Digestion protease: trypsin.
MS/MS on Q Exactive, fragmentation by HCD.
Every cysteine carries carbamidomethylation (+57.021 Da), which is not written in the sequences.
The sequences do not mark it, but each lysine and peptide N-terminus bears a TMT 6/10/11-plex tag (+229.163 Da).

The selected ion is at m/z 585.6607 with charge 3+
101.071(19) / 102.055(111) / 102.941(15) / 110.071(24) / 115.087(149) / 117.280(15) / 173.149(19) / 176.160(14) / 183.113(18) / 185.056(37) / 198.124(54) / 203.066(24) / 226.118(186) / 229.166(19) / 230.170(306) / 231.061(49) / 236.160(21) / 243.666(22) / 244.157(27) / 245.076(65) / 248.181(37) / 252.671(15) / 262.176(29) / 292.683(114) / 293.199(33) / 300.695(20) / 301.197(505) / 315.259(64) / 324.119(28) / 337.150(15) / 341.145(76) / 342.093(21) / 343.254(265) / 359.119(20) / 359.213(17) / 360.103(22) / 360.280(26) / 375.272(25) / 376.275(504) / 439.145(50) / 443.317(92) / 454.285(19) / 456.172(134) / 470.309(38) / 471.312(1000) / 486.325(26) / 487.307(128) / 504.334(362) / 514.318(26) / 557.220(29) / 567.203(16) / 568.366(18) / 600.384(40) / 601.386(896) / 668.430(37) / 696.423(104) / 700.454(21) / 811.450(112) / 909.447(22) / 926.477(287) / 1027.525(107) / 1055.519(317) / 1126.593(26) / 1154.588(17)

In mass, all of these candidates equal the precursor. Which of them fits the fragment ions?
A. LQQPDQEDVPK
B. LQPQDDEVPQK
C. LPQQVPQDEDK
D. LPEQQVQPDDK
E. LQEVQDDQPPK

Best fit: B

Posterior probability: 99%
Peak identities: 376.275: y1, 504.334: y2, 252.671: y2++, 601.386: y3, 301.197: y3++, 700.454: y4, 343.254: b1, 471.312: b2, 568.366: b3, 696.423: b4, 811.450: b5, 926.477: b6, 1055.519: b7, 1154.588: b8, 486.325: y2-H2O, 487.307: y2-NH3, 244.157: y2-NH3++, 292.683: y3-NH3++, 454.285: b2-NH3, 909.447: b6-NH3, 315.259: a1, 443.317: a2, 668.430: a4, 1027.525: a7, 1126.593: a8, 198.124: internal QP-CO, 203.066: internal DD-CO, 226.118: internal QP, 231.061: internal DD, 245.076: internal DE, 341.145: internal PQD, 342.093: internal DDE-H2O, 359.119: internal QDD, 360.103: internal DDE, 456.172: internal PQDD, 101.071: Imm-Q, 102.055: Imm-E, 230.170: intact tag